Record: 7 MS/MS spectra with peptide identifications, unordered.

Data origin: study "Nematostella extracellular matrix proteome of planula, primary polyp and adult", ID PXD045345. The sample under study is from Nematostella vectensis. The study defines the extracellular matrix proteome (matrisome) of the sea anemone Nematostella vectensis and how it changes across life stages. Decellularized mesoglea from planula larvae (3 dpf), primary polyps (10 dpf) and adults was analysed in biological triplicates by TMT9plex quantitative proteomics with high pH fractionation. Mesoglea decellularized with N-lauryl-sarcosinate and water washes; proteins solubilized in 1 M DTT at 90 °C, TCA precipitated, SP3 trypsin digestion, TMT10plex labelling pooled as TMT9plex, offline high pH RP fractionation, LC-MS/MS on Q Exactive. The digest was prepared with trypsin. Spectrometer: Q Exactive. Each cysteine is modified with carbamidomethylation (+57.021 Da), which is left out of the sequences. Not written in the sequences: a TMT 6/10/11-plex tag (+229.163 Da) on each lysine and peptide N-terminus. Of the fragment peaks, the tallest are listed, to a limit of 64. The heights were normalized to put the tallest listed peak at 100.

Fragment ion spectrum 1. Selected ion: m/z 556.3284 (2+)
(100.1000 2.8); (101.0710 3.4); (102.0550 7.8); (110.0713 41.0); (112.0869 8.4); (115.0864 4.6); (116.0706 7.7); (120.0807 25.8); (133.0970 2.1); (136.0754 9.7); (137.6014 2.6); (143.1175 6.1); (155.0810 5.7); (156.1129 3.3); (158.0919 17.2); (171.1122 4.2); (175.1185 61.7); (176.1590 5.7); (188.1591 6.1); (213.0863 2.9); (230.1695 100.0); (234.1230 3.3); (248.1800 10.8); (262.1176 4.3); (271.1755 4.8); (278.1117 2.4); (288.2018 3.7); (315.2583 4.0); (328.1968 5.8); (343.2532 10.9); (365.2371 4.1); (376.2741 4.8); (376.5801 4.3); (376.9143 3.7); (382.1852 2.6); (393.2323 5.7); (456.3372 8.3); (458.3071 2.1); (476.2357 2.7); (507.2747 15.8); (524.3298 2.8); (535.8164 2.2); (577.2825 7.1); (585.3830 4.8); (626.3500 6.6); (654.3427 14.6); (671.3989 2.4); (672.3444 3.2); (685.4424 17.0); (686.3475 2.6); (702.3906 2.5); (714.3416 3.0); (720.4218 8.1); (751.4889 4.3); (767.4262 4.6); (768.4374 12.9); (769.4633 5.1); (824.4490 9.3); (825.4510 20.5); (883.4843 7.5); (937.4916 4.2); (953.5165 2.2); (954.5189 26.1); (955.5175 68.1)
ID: YNFIGLR
Confidence in the match: very high, 99%
Calculated monoisotopic mass: 1110.6389 Da
Fragment matches: immonium R-NH3 at 112.0869, immonium F at 120.0807, immonium Y at 136.0754, y1-NH3 at 158.0919, y1 at 175.1185, intact tag at 230.1695, y2-NH3 at 271.1755, y2 at 288.2018, y3-NH3 at 328.1968, a1 at 365.2371, b1 at 393.2323, y4 at 458.3071, b2 at 507.2747, a3 at 626.3500, b3 at 654.3427, y6-NH3 at 702.3906, b4 at 767.4262, b5 at 824.4490

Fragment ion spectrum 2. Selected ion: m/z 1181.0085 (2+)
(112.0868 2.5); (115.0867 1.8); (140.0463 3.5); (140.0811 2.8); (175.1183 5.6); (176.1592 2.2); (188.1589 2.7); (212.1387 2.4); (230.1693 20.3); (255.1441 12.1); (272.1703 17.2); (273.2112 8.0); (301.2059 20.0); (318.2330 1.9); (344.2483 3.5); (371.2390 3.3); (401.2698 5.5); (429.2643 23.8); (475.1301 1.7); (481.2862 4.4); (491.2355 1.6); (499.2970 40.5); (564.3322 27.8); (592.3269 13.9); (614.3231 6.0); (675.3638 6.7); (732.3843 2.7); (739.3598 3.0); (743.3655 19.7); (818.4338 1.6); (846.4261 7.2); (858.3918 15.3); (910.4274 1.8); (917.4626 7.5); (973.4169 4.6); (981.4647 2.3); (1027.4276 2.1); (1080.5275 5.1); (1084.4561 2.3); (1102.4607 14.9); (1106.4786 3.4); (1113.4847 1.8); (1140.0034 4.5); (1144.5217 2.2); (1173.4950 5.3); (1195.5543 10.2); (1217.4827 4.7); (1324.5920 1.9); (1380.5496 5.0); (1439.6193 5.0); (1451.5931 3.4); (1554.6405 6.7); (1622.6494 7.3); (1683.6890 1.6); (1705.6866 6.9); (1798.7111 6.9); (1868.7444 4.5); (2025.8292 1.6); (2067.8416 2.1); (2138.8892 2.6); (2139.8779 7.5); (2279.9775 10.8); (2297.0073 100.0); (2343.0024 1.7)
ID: AQYM(ox)GNAYDEDDEDQVPR
Confidence in the match: very high, 99%
Calculated monoisotopic mass: 2360.0066 Da
Fragment matches: immonium R-NH3 at 112.0868, y1 at 175.1183, intact tag at 230.1693, y2-NH3 at 255.1441, y2 at 272.1703, a1 at 273.2112, b1 at 301.2059, y3 at 371.2390, a2 at 401.2698, b2 at 429.2643, internal DEDD at 475.1301, y4-H2O at 481.2862, y4 at 499.2970, a3 at 564.3322, b3 at 592.3269, y5 at 614.3231, b4-CH4SO at 675.3638, b5-CH4SO at 732.3843, b4 at 739.3598, y6 at 743.3655, b6-CH4SO at 846.4261, y7 at 858.3918, b6 at 910.4274, b7-CH4SO at 917.4626, y8 at 973.4169, b7 at 981.4647, b8-CH4SO at 1080.5275, y9-H2O at 1084.4561, y9 at 1102.4607, b8 at 1144.5217, b9-CH4SO at 1195.5543, y10 at 1217.4827, b10-CH4SO at 1324.5920, y11 at 1380.5496, b11-CH4SO at 1439.6193, y12 at 1451.5931, b12-CH4SO at 1554.6405, y14 at 1622.6494, b13-CH4SO at 1683.6890, y15-CH4SO at 1705.6866, b14-CH4SO at 1798.7111, y16-CH4SO at 1868.7444

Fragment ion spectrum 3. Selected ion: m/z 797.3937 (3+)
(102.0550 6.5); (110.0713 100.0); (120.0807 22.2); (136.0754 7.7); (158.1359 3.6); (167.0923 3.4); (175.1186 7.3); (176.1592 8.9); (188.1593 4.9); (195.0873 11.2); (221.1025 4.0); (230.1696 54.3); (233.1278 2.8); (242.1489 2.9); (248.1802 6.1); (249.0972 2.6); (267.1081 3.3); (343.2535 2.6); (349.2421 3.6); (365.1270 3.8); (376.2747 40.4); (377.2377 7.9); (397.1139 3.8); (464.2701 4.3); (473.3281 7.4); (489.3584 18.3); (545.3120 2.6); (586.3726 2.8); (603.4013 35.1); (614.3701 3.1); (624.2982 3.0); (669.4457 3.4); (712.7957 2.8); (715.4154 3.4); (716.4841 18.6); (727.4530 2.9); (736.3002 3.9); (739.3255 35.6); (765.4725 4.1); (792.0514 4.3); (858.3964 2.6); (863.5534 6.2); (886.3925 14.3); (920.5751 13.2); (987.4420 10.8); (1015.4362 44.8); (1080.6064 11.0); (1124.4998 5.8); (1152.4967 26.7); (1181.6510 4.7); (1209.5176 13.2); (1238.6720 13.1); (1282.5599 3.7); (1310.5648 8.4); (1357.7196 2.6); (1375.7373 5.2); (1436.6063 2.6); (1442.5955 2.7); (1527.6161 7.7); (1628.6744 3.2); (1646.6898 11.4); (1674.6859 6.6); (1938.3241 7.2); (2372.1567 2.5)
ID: FSCDFEHGTCGFINLK
Confidence in the match: very high, 99%
Calculated monoisotopic mass: 2389.1601 Da
Fragment matches: immonium E at 102.0550, immonium H at 110.0713, immonium F at 120.0807, internal HG-CO at 167.0923, internal HG at 195.0873, intact tag at 230.1696, internal EH-H2O at 249.0972, internal EH at 267.1081, a1 at 349.2421, internal CGF at 365.1270, y1 at 376.2747, b1 at 377.2377, b2 at 464.2701, y2 at 489.3584, y3-NH3 at 586.3726, y3 at 603.4013, b3 at 624.2982, y4 at 716.4841, b4 at 739.3255, a5 at 858.3964, y5 at 863.5534, b5 at 886.3925, y6 at 920.5751, a6 at 987.4420, b6 at 1015.4362, y7 at 1080.6064, a7 at 1124.4998, b7 at 1152.4967, y8 at 1181.6510, b8 at 1209.5176, y9 at 1238.6720, b9 at 1310.5648, y10-H2O at 1357.7196, y10 at 1375.7373, b11 at 1527.6161, a12 at 1646.6898, b12 at 1674.6859

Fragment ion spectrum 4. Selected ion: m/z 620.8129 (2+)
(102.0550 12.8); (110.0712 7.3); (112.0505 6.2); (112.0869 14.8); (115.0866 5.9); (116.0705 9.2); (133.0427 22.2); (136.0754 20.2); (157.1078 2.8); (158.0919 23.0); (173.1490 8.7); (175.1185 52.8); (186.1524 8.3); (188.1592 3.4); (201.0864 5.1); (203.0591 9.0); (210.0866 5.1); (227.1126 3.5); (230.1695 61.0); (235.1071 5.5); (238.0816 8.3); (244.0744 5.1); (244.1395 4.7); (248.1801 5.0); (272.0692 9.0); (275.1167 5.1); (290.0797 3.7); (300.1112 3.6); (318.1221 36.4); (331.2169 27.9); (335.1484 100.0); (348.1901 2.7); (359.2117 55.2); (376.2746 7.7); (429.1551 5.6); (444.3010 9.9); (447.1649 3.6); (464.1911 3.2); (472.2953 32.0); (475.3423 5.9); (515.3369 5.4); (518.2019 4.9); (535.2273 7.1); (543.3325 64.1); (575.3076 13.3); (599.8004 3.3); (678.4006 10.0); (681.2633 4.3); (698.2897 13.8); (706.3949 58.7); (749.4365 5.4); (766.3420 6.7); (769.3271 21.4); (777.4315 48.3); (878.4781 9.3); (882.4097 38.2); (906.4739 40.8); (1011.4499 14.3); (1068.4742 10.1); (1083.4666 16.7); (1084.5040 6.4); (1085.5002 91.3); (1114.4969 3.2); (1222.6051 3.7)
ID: ELAYAECR
Confidence in the match: very high, 99%
Calculated monoisotopic mass: 1239.6121 Da
Fragment matches: immonium E at 102.0550, immonium R-NH3 at 112.0869, immonium C(cam) at 133.0427, immonium Y at 136.0754, y1-H2O at 157.1078, y1-NH3 at 158.0919, y1 at 175.1185, internal AE at 201.0864, intact tag at 230.1695, internal AY at 235.1071, internal EC-H2O at 272.0692, internal EC at 290.0797, y2-NH3 at 318.1221, a1 at 331.2169, y2 at 335.1484, internal LAY at 348.1901, b1 at 359.2117, a2 at 444.3010, y3-NH3 at 447.1649, y3 at 464.1911, b2 at 472.2953, a3 at 515.3369, y4-NH3 at 518.2019, y4 at 535.2273, b3 at 543.3325, a4 at 678.4006, y5-NH3 at 681.2633, y5 at 698.2897, b4 at 706.3949, a5 at 749.4365, y6 at 769.3271, b5 at 777.4315, a6 at 878.4781, y7 at 882.4097, b6 at 906.4739

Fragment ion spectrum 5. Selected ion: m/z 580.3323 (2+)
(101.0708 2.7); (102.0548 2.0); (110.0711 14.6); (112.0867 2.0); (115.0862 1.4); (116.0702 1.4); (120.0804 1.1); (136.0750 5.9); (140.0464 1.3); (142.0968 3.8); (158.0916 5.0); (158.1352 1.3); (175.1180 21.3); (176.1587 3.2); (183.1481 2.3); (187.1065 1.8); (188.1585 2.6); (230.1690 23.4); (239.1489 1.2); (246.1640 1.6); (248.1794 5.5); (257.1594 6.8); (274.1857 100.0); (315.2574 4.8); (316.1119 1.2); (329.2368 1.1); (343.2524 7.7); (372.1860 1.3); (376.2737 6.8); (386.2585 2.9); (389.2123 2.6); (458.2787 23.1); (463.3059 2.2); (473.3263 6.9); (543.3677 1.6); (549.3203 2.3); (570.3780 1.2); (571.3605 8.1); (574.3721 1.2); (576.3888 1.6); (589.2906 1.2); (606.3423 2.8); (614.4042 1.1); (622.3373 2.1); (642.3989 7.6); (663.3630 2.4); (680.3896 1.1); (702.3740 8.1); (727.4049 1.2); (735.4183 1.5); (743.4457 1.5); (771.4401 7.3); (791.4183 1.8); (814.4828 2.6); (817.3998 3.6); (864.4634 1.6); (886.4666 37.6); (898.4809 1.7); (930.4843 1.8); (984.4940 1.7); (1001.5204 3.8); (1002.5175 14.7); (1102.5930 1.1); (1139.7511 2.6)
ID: LDIAEDVR
Confidence in the match: high, 90%
Calculated monoisotopic mass: 1158.6447 Da
Fragment matches: immonium E at 102.0548, immonium R-NH3 at 112.0867, y1-NH3 at 158.0916, y1 at 175.1180, intact tag at 230.1690, y2-NH3 at 257.1594, y2 at 274.1857, a1 at 315.2574, internal AED at 316.1119, b1 at 343.2524, y3-NH3 at 372.1860, y3 at 389.2123, b2 at 458.2787, a3 at 543.3677, b3 at 571.3605, y5 at 589.2906, a4 at 614.4042, b4 at 642.3989, y6 at 702.3740, a5 at 743.4457, b5 at 771.4401, y7 at 817.3998, b6 at 886.4666

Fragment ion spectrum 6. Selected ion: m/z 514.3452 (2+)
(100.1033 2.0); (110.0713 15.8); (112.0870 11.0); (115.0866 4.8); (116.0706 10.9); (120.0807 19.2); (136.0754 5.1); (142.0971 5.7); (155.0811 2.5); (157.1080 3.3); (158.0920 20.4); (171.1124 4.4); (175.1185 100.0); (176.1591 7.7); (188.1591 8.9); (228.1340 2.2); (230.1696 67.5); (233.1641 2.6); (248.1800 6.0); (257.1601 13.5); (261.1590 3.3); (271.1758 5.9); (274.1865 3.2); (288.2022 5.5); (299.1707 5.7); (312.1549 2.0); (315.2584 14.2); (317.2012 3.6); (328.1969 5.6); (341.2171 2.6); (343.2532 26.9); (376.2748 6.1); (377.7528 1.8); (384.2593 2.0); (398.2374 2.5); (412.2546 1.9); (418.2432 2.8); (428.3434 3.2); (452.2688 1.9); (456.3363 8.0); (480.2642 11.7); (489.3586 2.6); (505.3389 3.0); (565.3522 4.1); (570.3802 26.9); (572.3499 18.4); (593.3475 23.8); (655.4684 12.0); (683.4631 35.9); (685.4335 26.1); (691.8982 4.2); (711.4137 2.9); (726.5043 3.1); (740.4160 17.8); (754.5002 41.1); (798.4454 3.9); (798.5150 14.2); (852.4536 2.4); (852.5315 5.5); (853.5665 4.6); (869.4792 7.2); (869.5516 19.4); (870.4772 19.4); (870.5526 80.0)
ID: LIGGLAVR
Confidence in the match: high, 95%
Calculated monoisotopic mass: 1026.6753 Da
Fragment matches: immonium R-NH3 at 112.0870, y1-H2O at 157.1080, y1-NH3 at 158.0920, internal IG at 171.1124, y1 at 175.1185, internal IGG at 228.1340, intact tag at 230.1696, y2-NH3 at 257.1601, y2 at 274.1865, internal GGLA at 299.1707, a1 at 315.2584, y3-NH3 at 328.1969, internal IGGL at 341.2171, b1 at 343.2532, a2 at 428.3434, b2 at 456.3363, p-H2O²⁺ at 505.3389, b4 at 570.3802, y6 at 572.3499, a5 at 655.4684, b5 at 683.4631, y7 at 685.4335, a6 at 726.5043, b6 at 754.5002, b7 at 853.5665

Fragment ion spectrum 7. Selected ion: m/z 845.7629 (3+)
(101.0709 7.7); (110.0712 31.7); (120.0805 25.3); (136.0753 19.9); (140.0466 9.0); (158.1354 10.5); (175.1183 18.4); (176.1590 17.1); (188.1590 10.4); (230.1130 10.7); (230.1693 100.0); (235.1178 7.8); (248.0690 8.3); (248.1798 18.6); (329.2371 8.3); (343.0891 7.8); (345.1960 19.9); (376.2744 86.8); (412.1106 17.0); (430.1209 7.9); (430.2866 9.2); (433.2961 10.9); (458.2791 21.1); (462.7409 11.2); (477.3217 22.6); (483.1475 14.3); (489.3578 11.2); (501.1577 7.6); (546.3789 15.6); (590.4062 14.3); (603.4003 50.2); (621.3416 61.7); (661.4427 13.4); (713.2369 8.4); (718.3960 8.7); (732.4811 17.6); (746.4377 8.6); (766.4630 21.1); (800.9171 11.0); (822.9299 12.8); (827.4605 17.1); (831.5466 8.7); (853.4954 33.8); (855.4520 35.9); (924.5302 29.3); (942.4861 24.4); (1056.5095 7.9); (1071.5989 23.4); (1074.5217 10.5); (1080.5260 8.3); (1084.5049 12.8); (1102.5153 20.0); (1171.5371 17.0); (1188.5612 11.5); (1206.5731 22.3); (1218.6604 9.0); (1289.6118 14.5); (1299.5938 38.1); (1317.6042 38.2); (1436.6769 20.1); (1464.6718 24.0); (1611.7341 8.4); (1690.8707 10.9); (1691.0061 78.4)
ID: DIYPHSCSQFFASYGGIK
Confidence in the match: very high, 99%
Calculated monoisotopic mass: 2534.2670 Da
Fragment matches: immonium Q at 101.0709, immonium H at 110.0712, immonium F at 120.0805, immonium Y at 136.0753, intact tag at 230.1693, internal PH at 235.1178, internal SC at 248.0690, b1 at 345.1960, y1 at 376.2744, a2 at 430.2866, b2 at 458.2791, b6-H2O²⁺ at 462.7409, y2 at 489.3578, y3 at 546.3789, y4 at 603.4003, b3 at 621.3416, b4 at 718.3960, y5 at 766.4630, a5 at 827.4605, y6 at 853.4954, b5 at 855.4520, y7 at 924.5302, b6 at 942.4861, y8 at 1071.5989, a7 at 1074.5217, b7-H2O at 1084.5049, b7 at 1102.5153, b8-H2O at 1171.5371, y9 at 1218.6604, a9 at 1289.6118, b9-H2O at 1299.5938, b9 at 1317.6042, a10 at 1436.6769, b10 at 1464.6718, b11 at 1611.7341